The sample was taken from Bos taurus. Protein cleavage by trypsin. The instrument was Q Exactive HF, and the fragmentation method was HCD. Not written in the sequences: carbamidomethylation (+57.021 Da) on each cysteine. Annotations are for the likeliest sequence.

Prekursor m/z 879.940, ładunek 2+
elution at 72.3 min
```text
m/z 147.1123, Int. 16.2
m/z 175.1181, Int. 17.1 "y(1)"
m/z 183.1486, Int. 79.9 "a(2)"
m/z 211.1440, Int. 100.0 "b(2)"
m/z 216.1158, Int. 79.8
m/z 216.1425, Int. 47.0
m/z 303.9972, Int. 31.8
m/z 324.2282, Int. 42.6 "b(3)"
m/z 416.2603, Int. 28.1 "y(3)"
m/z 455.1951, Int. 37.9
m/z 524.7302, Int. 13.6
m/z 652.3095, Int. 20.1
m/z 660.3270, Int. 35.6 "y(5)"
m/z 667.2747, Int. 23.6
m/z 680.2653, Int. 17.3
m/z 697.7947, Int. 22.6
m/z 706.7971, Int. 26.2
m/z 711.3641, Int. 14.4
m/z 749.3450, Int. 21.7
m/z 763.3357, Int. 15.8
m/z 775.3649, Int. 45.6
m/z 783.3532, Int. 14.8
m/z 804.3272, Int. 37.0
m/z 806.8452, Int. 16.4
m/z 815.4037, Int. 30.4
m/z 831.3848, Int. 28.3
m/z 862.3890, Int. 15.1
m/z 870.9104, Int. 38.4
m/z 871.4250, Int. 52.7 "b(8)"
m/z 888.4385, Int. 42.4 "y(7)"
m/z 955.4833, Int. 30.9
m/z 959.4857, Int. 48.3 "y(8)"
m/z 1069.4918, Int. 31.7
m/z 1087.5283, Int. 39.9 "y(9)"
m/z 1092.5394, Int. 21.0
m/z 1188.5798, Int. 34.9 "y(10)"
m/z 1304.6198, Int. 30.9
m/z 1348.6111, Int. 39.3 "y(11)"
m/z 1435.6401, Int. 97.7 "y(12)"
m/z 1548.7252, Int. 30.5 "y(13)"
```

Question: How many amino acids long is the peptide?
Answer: The peptide is 15 residues long.

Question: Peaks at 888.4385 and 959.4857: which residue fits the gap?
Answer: It works out to 71.0472, which fits alanine (A) (residue mass 71.0371).

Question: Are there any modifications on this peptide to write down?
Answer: No reportable modification.

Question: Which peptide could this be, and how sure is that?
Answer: PLLSCTQALDEDLQR
Confidence in the match: 99%

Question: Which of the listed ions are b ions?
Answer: b2, b3 and b8.